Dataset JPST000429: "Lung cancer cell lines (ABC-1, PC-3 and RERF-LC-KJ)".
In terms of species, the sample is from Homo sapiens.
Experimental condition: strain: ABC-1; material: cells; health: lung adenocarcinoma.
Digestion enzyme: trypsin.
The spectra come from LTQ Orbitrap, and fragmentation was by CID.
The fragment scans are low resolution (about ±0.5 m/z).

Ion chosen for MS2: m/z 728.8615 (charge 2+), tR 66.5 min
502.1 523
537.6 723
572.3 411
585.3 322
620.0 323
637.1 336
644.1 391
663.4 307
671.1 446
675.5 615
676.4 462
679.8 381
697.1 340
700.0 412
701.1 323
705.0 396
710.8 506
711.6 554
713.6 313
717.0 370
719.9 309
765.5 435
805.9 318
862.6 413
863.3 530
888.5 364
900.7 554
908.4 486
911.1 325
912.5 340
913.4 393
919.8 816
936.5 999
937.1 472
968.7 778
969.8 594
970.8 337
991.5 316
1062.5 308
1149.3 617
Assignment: ASTMPRLDPPEDK (prob. 90%)
PTMs: none
Precursor error: +3.9 ppm
Matched intensity: 3%
Cleavages seen: 1 of 12
Species: Homo sapiens
Labelled peaks:
y(5) 585.3
precursor-H2O^2 719.9